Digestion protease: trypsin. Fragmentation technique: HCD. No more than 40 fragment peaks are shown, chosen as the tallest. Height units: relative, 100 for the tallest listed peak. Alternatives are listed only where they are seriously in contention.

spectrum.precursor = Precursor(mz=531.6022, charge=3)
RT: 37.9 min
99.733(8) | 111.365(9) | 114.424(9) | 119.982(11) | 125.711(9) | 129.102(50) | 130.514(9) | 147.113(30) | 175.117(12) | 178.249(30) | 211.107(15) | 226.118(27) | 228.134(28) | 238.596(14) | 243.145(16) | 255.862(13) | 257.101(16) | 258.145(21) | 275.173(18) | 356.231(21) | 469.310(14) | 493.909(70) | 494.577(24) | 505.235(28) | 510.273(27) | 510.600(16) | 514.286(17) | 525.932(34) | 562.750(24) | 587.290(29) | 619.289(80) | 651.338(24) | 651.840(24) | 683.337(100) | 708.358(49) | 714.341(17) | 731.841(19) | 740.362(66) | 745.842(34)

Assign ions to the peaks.
y1-H2O	129.10
y1	147.11
b2-NH3	211.11
b2	228.13
internal-NK	243.15
y2-NH3	258.15
y2	275.17
b3	356.23
b4	469.31
y12+++	493.91
y8++	505.24
precursor-CH4SO+++	510.27
precursor-NH3+++	525.93
y9++	562.75
y10-CH4SO++	587.29
y10++	619.29
y11-CH4SO++	651.34
y11-CH4SO++ iso1	651.84
y11++	683.34
y12-CH4SO++	708.36
y12-NH3++	731.84
y12++	740.36

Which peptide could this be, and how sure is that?
INKLDSQM[Oxidation]DKEQK [high, 99%]